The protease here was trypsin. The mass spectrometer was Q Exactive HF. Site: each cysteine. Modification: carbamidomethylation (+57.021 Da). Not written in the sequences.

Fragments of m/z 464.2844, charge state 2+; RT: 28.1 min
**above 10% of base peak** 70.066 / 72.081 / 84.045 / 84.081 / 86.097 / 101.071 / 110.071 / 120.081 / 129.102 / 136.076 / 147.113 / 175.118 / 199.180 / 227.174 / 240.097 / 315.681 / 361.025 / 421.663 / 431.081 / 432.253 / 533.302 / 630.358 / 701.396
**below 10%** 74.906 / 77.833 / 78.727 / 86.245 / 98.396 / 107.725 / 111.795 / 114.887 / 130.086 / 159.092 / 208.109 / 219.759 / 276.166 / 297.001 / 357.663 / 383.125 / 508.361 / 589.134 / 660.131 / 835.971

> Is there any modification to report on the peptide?
No modifications to list.

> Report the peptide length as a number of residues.
Residues: 9.

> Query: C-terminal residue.
Arginine, symbol R.

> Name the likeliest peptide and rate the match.
LLAPTASVR, probability 0.99

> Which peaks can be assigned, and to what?
imm P at 70.066 | imm V at 72.081 | imm L/I at 86.097 | y1 at 175.118 | a2 at 199.180 | b2 at 227.174 | y6++ at 315.681 | y4 at 432.253 | y5 at 533.302 | y6 at 630.358 | y7 at 701.396

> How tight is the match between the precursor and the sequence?
The error is -0.7 ppm relative to the theoretical m/z of 464.2847.

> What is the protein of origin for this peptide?
NADP-dependent oxidoreductase domain-containing protein (ASPBRDRAFT_36649, A0A1L9V0E0), residues 17 to 25.

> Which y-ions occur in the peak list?
y1, y4, y5, y6 and y7.